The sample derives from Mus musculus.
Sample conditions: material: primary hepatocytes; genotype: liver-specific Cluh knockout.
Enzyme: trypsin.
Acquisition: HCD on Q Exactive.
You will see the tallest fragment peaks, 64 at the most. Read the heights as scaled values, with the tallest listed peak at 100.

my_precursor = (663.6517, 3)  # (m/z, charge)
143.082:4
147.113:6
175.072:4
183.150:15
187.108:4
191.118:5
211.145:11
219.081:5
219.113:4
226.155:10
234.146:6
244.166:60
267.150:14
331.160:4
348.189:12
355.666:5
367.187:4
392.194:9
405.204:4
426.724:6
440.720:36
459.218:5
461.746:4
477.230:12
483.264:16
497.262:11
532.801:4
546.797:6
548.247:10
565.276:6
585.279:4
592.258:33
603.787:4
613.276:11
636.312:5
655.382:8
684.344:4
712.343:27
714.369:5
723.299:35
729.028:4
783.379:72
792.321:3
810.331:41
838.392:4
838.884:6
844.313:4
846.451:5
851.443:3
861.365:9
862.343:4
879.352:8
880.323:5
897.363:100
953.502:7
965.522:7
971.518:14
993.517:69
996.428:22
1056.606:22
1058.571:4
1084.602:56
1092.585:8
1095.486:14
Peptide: FAQEHVAPLVSSMDENSK
P(correct): 0.99
Runners-up: nothing close
Calculated monoisotopic mass: 1987.9309 Da
Precursor error: +1.2 ppm
Backbone bonds with an ion: 14 of 17
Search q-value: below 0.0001
Peak identities: [(147.113, "y1"), (175.072, "int(SS)"), (183.150, "int(PL-CO)"), (187.108, "int(VS)"), (191.118, "a2"), (211.145, "int(PL)"), (219.081, "int(SM)"), (219.113, "b2"), (234.146, "y2"), (331.160, "y3-NH3"), (348.189, "y3"), (392.194, "b7²⁺"), (440.720, "b8²⁺"), (459.218, "y4-H2O"), (477.230, "y4"), (497.262, "b9²⁺"), (546.797, "b10²⁺"), (585.279, "a5"), (592.258, "y5"), (603.787, "y11²⁺"), (613.276, "b5"), (684.344, "a6"), (712.343, "b6"), (723.299, "y6"), (783.379, "b7"), (792.321, "y7-H2O"), (810.331, "y7"), (879.352, "y8-H2O"), (897.363, "y8"), (965.522, "a9"), (993.517, "b9"), (996.428, "y9"), (1092.585, "b10")]